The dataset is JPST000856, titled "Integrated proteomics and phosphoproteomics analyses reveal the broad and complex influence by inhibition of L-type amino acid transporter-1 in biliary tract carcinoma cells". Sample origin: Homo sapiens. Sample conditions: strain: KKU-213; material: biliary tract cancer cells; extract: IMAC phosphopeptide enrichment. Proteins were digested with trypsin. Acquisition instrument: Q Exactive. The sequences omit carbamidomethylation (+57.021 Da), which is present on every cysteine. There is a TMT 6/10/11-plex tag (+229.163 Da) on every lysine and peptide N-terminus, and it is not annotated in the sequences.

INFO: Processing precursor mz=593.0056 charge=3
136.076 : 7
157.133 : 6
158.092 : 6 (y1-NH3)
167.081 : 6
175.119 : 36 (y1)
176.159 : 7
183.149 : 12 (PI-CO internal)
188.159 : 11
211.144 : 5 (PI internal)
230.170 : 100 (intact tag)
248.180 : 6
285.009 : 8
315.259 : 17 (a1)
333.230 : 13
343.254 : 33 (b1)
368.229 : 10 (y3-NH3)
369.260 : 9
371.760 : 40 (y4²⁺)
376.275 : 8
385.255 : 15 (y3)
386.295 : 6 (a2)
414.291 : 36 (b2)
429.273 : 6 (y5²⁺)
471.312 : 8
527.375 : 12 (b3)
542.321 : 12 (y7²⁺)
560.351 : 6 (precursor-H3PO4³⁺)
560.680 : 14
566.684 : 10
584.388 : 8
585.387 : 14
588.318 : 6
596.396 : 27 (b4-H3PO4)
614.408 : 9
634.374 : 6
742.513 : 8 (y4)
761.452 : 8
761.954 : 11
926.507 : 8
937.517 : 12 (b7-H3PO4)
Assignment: LALS[Phospho]PEDKPIR
Confidence in the match: 0.99
Alternative assignments: nothing close
Theoretical neutral mass: 1775.9952 Da | Error: -0.1 ppm | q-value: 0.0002 | From protein: Trinucleotide repeat-containing gene 18 protein (TNRC18, O15417) | Location: 1124-1134 | Organism: Homo sapiens | Stretches of unproven order: P5-E6, P9-I10